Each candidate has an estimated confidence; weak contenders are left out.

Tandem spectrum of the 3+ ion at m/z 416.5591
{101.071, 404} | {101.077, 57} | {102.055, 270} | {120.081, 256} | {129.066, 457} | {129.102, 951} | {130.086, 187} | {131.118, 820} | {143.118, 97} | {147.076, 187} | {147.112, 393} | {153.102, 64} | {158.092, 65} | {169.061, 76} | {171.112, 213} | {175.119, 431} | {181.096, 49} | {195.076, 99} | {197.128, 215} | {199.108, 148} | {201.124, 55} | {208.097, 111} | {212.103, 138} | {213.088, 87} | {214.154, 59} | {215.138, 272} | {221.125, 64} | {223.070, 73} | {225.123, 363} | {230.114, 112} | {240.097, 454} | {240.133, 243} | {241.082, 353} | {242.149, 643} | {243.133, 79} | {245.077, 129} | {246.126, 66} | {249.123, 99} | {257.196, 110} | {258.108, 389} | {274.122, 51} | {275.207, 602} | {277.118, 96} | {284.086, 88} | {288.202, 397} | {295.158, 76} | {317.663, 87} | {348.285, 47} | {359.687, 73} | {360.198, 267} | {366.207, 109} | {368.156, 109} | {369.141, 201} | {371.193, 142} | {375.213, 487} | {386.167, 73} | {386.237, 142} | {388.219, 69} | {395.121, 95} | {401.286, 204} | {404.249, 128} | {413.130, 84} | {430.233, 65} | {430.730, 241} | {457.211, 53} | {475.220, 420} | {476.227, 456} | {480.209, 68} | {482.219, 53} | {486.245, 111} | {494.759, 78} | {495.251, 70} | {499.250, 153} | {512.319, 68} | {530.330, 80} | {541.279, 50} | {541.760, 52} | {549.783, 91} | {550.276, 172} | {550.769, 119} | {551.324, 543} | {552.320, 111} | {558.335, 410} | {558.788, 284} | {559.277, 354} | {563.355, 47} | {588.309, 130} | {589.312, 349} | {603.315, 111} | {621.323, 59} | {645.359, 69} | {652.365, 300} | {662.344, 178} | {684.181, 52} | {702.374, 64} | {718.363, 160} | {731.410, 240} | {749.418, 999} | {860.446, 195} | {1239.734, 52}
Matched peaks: 147.112 [y1 +K]; 275.207 [y2 +K]; 404.249 [y3 +E]; 652.365 [y5 +TF]; 749.418 [y6 +P]; 375.213 [y6 2+]; 242.149 [b2 +LQ]; 371.193 [b3 +E]; 499.250 [b4 +Q]; 129.102 [y1-H2O]; 130.086 [y1-NH3]; 257.196 [y2-H2O]; 386.237 [y3-H2O]; 731.410 [y6-H2O]; 366.207 [y6-H2O 2+]; 860.446 [y7-NH3]; 430.233 [y7-H2O 2+]; 430.730 [y7-NH3 2+]; 494.759 [y8-H2O 2+]; 495.251 [y8-NH3 2+]; 558.788 [y9-H2O 2+]; 559.277 [y9-NH3 2+]; 225.123 [b2-NH3]; 482.219 [b4-NH3]; 214.154 [a2]; 368.156 [int(QEQ-H2O)]; 386.167 [int(QEQ)]; 475.220 [int(PTFE)]; 603.315 [int(PTFEK)]; 101.071 [imm Q]; 102.055 [imm E]; 120.081 [imm F]
Interpretation: LQEQPTFEKK - firm, 99%
Mods: none
Chemical formula: C56H90N14O18
Calculated monoisotopic mass: 1246.6558 Da
Mass error: -0.2 ppm
Intensity explained: 45%
Cleavages seen: 7 of 9
Taxon: Marchantia polymorpha
Observed mass: 1246.655 Da
Residues whose order the peaks leave open: L1-Q2, T6-F7

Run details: The sample was taken from Marchantia polymorpha. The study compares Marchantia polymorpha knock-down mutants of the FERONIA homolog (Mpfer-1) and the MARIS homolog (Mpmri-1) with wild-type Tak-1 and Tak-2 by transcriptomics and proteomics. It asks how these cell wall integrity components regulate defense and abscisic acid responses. The sample: run type: fraction series; material: thallus with rhizoids; pooled conditions: Tak-1, Tak-2, Mpfer-1, Mpmri-1; extract: strong cation exchange fractionation; fraction: SCX fraction 6. Peptides were generated by digestion with trypsin. The fragmentation method was HCD, and the measurements were made on Q Exactive Plus.